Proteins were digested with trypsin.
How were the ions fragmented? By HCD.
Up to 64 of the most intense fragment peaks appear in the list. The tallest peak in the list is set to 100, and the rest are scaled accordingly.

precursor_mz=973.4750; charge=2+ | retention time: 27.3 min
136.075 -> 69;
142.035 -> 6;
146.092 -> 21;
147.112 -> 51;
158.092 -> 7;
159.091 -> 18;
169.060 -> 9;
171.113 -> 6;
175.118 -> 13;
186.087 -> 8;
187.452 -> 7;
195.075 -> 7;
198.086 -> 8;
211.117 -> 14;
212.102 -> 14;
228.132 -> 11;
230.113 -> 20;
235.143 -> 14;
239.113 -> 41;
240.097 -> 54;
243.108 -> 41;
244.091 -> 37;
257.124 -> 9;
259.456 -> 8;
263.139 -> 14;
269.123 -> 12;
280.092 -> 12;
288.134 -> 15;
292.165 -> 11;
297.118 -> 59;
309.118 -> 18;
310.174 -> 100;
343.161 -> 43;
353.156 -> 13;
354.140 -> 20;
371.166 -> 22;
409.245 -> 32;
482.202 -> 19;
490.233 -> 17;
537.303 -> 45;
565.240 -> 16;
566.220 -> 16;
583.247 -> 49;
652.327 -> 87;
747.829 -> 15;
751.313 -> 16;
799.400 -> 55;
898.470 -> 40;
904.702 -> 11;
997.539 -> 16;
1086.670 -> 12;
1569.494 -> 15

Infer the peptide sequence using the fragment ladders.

With a charge of 2+, the precursor at m/z 973.4750 amounts to 1944.935 Da as a neutral molecule.

The y-ion series, read from the C-terminus, with a start of 19.018 (water plus a proton):
y1 147.112: +128.094 = K
y2 310.174: +163.062 = Y
y3 409.245: +99.071 = V
y 537.303: +128.058 = maybe Q, or A + G; order not shown
y 652.327: +115.024 = perhaps D
y 799.400: +147.073 = F
y 898.470: +99.070 = V
y 997.539: +99.069 = V
Delta mass, final y ion to intact peptide (MH+): 948.40 = unidentified residues

b-ion ladder, read starting at the N-terminus, from a single proton (1.007):
b2 257.124: +256.117 = perhaps Q + Q
b 371.166: +114.042 = perhaps N, or G + G

b 371.166 plus y 997.539 differs from the neutral mass plus two protons by 578.25 = unidentified residues

That gives <256.117><114.042><578.25>VVF<115.024><128.058>VYK; these steps do not settle the rest.

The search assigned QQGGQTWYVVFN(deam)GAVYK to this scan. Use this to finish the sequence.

256.117 = QQ (calculated 256.117)
114.042 = GG (calculated 114.043)
578.25 = QTWY (calculated 578.249)
115.024 = N(deam) (calculated 115.027)
128.058 = GA (calculated 128.059)
Peptide mass: 1944.937 Da (calculated).

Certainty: very strong
Annotated peaks:
y1 147.112
y2 310.174
y3 409.245
y5 537.303
y6 652.327
y7 799.400
y8 898.470
y9 997.539
b2 257.124
b4 371.166
y2-H2O 292.165
b2-H2O 239.113
b2-NH3 240.097
b3-NH3 297.118
b4-H2O 353.156
b4-NH3 354.140
b5-NH3 482.202
b6-NH3 583.247
internal QG-CO 158.092
internal AV 171.113
internal QG 186.087
internal QT-H2O 212.102
internal GAV 228.132
internal QT 230.113
internal YV-CO 235.143
internal QGG 243.108
internal N(deam)GA 244.091
internal YV 263.139
internal TW 288.134
internal N(deam)GAV 343.161
imm(Y) 136.075
imm(W) 159.091